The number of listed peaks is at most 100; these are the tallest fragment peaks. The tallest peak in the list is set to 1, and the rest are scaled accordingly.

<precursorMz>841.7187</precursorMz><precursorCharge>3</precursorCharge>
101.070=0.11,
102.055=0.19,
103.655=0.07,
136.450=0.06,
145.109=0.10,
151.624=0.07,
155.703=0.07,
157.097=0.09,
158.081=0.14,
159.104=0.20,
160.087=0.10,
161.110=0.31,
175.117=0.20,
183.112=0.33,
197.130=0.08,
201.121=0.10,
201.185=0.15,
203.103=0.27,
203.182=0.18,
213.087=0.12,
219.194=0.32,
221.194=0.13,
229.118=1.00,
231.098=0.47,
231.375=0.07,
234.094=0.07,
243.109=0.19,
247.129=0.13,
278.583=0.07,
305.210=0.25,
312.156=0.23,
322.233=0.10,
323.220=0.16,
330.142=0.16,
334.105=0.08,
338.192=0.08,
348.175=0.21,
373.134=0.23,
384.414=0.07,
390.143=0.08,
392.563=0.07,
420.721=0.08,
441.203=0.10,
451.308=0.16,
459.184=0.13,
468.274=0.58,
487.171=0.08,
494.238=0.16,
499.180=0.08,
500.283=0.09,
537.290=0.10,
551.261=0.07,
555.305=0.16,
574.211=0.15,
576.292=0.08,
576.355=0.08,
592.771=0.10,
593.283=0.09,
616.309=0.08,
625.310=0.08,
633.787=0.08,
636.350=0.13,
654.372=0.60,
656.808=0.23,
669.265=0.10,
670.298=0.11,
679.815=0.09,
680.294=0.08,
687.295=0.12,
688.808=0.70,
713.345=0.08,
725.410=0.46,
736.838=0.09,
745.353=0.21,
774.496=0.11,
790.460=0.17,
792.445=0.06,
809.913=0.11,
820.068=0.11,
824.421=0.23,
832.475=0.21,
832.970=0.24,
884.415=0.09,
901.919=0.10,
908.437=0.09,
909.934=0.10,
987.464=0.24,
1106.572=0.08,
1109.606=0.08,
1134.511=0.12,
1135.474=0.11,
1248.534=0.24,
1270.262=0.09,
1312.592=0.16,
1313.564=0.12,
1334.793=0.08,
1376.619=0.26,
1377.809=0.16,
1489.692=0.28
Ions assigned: y2 +EV (247.129) | y3 +T (348.175) | y5 +DL (576.292) | b1 +(itraq8)-Y (468.274) | b2 +S (555.305) | b3 +V (654.372) | b4 +A (725.410) | b6 +DM(ox) (987.464) | b7 +M(ox) (1134.511) | b8 +N (1248.534) | b9 +Q (1376.619) | b10 +I (1489.692) | y2-H2O (229.118) | b2-H2O (537.290) | int(SNQ) (330.142) | int(ADM(ox)) (334.105) | int(QED) (373.134) | int(M(ox)NQ) (390.143) | int(SNQE) (459.184) | immonium Q (101.070) | immonium E (102.055) | whole tag (305.210)
Interpretation: (itraq8)-YSVADM(ox)M(ox)NQISNQEDLTEV
ID confidence: 0.99
Mods: an iTRAQ 8-plex tag on the N-terminus, oxidation on M6 and oxidation on M7
Calculated monoisotopic mass: 2522.1459 Da
Error: -4.6 ppm
Explained intensity: 35%
Backbone bonds with an ion: 12 of 18
Source protein: Helicase ATP-binding domain-containing protein (PTTT1_LOCUS40659, A0A8J9X5G1)
Location: 1168-1186
Species: Phaeodactylum tricornutum
Neutral mass: 2522.134 Da

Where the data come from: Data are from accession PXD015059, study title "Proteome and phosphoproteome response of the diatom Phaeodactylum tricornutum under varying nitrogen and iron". Species of origin: Phaeodactylum tricornutum. Recorded for this sample: material: cells. The proteins had been digested by trypsin. Tandem mass spectra were obtained on LTQ Orbitrap Velos.